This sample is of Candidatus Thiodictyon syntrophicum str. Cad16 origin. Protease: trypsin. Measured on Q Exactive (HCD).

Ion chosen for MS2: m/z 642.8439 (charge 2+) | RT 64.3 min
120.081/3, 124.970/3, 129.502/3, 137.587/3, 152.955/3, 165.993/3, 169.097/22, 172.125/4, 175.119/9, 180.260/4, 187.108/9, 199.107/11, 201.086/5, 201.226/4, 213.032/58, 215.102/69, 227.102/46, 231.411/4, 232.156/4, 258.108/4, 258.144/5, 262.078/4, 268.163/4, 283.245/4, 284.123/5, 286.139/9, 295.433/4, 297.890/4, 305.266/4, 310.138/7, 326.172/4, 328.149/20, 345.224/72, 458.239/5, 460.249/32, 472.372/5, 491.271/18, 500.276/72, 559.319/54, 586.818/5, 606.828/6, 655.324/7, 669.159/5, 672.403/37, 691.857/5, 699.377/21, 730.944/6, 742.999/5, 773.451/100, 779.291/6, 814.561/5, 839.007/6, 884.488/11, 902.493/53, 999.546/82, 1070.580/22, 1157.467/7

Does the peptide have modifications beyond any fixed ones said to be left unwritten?
None to report.

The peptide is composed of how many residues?
It has 12 residues.

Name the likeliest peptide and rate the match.
  VDAPETLVDGLR - 99%

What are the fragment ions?
773.451  y7
999.546  y9
345.224  y3
500.276  y9^2+
215.102  b2
559.319  y5
902.493  y8
227.102  PE internal
672.403  y6
460.249  y4
169.097  AP internal
1070.580  y10
328.149  PET internal
491.271  y9-H2O^2+
199.107  PE-CO internal
884.488  y8-H2O
286.139  b3
187.108  a2
175.119  y1
655.324  PETLVD internal
310.138  PET-H2O internal
284.123  DAP internal
258.144  a3

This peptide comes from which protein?
MBL fold metallo-hydrolase (THSYN_26475, A0A2K8UG80), residues 234 to 245.

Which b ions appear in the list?
b2 and b3.